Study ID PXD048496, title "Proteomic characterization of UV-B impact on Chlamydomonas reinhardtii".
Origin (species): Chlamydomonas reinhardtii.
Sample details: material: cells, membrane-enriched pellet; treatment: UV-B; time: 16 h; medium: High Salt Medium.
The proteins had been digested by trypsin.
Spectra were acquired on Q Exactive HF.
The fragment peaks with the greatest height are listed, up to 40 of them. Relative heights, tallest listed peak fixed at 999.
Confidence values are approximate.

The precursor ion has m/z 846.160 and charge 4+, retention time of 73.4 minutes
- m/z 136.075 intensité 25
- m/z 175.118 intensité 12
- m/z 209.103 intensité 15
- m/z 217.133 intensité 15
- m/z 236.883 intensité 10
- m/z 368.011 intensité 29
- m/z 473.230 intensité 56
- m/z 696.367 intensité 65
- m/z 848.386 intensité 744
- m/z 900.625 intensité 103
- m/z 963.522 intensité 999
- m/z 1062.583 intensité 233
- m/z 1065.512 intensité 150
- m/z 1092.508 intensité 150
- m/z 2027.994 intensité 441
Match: AHPEVAENPFYVTGESYAGHYVPAVSSAIYR
Match confidence: 0.90
Modifications: none
Chemical formula: C155H221N39O47
Calculated monoisotopic mass: 3380.6102 Da
Intensity explained: 88%
Bonds covered: 8 of 30
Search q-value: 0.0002
Protein: Carboxypeptidase (CHLRE_06g279400v5, A8J1Y2)
Residues: 170-200
Species: Chlamydomonas reinhardtii
Measured neutral mass: 3380.611 Da
Order not fixed by the main ion series: A1-H2, P3-N8, P9-F10, Y11-V12, T13-Y21, P23-V25, S26-Y30
Peak annotations: 136.08 [Y immonium] | 175.12 [y(1)] | 209.10 [b(2)] | 696.37 [y(6)] | 848.39 [b(8)] | 963.52 [y(9)] | 1062.58 [y(10)] | 1092.51 [b(10)] | 2027.99 [y(19)]